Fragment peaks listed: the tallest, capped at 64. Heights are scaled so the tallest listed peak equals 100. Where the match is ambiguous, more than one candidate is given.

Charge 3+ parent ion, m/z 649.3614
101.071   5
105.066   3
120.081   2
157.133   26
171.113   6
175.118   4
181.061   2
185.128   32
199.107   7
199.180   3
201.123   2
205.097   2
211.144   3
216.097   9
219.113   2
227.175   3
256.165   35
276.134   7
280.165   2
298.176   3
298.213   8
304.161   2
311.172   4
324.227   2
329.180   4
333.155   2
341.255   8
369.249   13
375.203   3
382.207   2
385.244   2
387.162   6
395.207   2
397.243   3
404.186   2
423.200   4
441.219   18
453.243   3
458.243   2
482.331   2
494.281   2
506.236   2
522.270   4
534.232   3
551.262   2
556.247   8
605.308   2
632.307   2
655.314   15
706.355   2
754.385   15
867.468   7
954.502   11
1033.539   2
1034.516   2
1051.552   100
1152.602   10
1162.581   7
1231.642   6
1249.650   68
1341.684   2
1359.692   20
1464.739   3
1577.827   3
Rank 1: ALAILSQPTPSLVVDHER
Confidence in the match: secure, 99%
Matched intensity: 86% | Bond coverage: 15 of 17 | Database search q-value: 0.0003 | Precursor neutral mass: 1945.062 Da | Residues the ladder does not order: A1-L2, S6-Q7
Peaks accounted for:
101.071   5 "immonium Q"
105.066   3 "unknown"
120.081   2 "unknown"
157.133   26 "a2"
171.113   6 "internal PT-CO"
175.118   4 "y1"
181.061   2 "unknown"
185.128   32 "b2"
199.107   7 "internal PT"
199.180   3 "internal IL-CO"
201.123   2 "internal LS"
205.097   2 "unknown"
211.144   3 "unknown"
216.097   9 "internal SQ"
219.113   2 "unknown"
227.175   3 "internal IL"
256.165   35 "b3"
276.134   7 "unknown"
280.165   2 "internal PSL-H2O"
298.176   3 "internal PSL"
298.213   8 "internal LAI"
304.161   2 "y2"
311.172   4 "internal LSQ-H2O"
324.227   2 "unknown"
329.180   4 "internal LSQ"
333.155   2 "unknown"
341.255   8 "a4"
369.249   13 "b4"
375.203   3 "unknown"
382.207   2 "unknown"
385.244   2 "internal AILS"
387.162   6 "unknown"
395.207   2 "unknown"
397.243   3 "internal PSLV"
404.186   2 "unknown"
423.200   4 "unknown"
441.219   18 "y3"
453.243   3 "unknown"
458.243   2 "unknown"
482.331   2 "b5"
494.281   2 "unknown"
506.236   2 "unknown"
522.270   4 "unknown"
534.232   3 "unknown"
551.262   2 "unknown"
556.247   8 "y4"
605.308   2 "unknown"
632.307   2 "unknown"
655.314   15 "y5"
706.355   2 "unknown"
754.385   15 "y6"
867.468   7 "y7"
954.502   11 "y8"
1033.539   2 "y9-H2O"
1034.516   2 "y9-NH3"
1051.552   100 "y9"
1152.602   10 "y10"
1162.581   7 "unknown"
1231.642   6 "y11-H2O"
1249.650   68 "y11"
1341.684   2 "unknown"
1359.692   20 "y12-H2O"
1464.739   3 "y13"
1577.827   3 "y14"

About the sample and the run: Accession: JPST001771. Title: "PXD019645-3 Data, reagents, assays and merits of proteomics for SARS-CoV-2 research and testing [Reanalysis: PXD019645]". Sample conditions: material: cells. Protease used: trypsin. Instrument for these spectra: Orbitrap Fusion Lumos.